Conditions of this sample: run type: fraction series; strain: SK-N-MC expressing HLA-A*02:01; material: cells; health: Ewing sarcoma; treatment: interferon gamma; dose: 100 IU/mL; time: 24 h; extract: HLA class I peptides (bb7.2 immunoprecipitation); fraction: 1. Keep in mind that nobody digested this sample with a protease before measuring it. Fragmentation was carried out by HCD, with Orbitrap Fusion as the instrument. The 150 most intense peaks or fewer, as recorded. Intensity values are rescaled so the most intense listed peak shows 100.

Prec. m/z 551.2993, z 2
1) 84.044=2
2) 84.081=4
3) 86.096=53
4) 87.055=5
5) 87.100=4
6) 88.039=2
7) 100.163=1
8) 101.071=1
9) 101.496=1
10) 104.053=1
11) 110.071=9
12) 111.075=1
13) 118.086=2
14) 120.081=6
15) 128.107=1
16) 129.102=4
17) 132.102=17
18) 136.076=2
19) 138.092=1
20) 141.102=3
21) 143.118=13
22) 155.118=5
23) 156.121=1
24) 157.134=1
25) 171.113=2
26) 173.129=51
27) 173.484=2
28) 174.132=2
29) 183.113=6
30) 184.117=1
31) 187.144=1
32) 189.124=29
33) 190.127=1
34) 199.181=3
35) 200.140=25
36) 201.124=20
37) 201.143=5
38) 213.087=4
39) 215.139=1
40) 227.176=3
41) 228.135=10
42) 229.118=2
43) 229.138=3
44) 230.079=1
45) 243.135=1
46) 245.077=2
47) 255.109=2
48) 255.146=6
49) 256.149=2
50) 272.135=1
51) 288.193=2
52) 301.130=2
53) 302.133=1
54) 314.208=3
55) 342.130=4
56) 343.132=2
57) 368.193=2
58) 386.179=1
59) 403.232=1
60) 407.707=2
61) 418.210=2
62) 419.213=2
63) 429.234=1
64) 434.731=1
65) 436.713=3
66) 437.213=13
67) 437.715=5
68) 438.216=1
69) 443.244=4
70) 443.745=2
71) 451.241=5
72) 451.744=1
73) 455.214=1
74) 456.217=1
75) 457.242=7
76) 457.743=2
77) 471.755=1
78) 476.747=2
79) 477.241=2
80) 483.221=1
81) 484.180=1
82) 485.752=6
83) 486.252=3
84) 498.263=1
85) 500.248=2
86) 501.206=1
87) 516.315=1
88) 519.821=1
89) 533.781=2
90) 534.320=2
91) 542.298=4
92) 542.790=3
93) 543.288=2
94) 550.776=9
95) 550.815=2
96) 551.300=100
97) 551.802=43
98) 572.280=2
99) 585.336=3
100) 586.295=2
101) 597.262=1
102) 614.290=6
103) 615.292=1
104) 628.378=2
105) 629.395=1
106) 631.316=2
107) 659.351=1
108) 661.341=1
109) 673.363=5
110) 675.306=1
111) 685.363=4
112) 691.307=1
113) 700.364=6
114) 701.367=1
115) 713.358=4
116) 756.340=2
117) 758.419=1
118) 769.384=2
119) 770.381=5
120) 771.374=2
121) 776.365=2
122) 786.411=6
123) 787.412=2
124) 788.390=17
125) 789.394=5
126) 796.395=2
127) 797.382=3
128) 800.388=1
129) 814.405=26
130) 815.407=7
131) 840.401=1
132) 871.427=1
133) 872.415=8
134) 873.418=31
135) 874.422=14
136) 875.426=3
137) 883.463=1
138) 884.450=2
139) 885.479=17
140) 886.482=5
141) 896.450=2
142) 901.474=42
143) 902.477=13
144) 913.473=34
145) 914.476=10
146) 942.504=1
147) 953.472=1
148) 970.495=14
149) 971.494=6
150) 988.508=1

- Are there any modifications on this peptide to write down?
  No.

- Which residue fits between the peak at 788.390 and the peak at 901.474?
  Between the peaks lies a gap of 113.084, matching leucine or isoleucine (L/I), for which the residue mass is 113.084.

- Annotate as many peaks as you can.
  imm. L/I 86.096; imm. N 87.055; imm. L/I M+1 87.100; imm. D 88.039; y1 132.102; y2-H2O 171.113; a2 173.129; a2 M+1 174.132; b2-H2O 183.113; b2-H2O M+1 184.117; y2 189.124; y2 M+1 190.127; internal-LL-CO 199.181; b2 201.124; internal-LL 227.176; internal-LD 229.118; internal-DN 230.079; internal-DR 272.135; y3 288.193; b3 314.208; internal-RDN 386.179; b7++ 407.707; b4 429.234; y8++ 451.241; y8++ M+1 451.744; b8++ 457.242; b8++ M+1 457.743; b9-H2O++ 476.747; b9-NH3++ 477.241; b9++ 485.752; b9++ M+1 486.252; internal-LDRD 500.248; internal-DRDN 501.206; parent-H2O++ 542.298; parent-NH3++ 542.790; parent-NH3++ M+1 543.288; parent++ 551.300; parent++ M+1 551.802; b5 585.336; y6 673.363; b6 700.364; b6 M+1 701.367; y7-H2O 770.381; a7 786.411; a7 M+1 787.412; y7 788.390; y7 M+1 789.394; b7-H2O 796.395; b7-NH3 797.382; b7 814.405; b7 M+1 815.407; y8-H2O 883.463; y8-NH3 884.450; a8 885.479; a8 M+1 886.482; b8-NH3 896.450; y8 901.474; y8 M+1 902.477; b8 913.473; b8 M+1 914.476; a9 942.504; b9-NH3 953.472; b9 970.495; b9 M+1 971.494

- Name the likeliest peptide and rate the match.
  SLLDRDNVGL
ID confidence: confident
Close rivals: none in contention

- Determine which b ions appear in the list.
  b2, b3, b4, b5, b6, b7, b8 and b9.